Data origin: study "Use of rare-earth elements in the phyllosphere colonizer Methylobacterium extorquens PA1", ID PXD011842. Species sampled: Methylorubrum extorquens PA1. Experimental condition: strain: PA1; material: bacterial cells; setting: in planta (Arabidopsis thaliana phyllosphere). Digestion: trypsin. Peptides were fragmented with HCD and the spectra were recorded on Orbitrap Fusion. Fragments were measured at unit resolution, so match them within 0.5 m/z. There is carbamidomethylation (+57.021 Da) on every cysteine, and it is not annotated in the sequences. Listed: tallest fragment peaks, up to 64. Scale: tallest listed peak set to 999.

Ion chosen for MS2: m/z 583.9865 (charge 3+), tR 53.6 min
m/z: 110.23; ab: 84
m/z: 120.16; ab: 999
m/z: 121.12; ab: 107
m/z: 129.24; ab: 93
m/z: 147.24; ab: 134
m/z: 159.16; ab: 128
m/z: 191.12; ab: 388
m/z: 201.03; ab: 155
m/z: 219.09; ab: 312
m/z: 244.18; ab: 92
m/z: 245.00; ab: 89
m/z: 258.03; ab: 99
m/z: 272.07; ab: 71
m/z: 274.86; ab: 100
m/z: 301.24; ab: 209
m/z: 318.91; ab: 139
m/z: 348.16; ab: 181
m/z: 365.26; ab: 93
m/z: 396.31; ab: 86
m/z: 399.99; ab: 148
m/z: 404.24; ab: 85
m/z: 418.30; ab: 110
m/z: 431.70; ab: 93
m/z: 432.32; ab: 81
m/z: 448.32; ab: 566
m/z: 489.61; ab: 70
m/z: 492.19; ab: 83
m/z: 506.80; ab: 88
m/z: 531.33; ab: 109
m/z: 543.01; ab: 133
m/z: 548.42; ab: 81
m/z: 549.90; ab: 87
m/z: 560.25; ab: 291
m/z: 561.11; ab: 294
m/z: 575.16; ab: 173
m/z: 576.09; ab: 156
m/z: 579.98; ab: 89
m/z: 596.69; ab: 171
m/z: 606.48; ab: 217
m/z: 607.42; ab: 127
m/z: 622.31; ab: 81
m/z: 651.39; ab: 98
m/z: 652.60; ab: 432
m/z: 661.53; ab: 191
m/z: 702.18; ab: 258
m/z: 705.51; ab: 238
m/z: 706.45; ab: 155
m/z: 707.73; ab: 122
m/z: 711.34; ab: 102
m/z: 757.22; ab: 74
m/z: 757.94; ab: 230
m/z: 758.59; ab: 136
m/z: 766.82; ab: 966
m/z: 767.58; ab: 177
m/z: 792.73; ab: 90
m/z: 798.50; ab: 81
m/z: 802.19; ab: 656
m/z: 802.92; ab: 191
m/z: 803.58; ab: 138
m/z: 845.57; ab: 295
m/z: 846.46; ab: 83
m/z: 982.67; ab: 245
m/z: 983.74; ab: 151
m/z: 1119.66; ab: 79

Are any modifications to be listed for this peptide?
Negative.

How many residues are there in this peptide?
Its length is 16 residues.

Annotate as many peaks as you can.
imm(F) (120.16), y1 (147.24), a2 (191.12), b2-H2O (201.03), b2 (219.09), y2 (244.18), y3 (301.24), b3 (348.16), y4-H2O (396.31), y9++ (492.19), b5 or y10++ (560.25), y12++ (652.60), y13++ (702.18), y14-H2O++ (757.22), y14++ (766.82), y15++ (802.19), b15++ (802.92), y8 (845.57), y8 isotope (846.46), y9 (982.67), y9 isotope (983.74), y10 (1119.66)

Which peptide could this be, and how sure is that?
FAEVLAHHNIGFIGPK 0.99

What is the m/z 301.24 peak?
m/z 301.24 is labelled y3, which refers to the last 3 residues (GPK), charge 1+.

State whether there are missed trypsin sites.
No, none.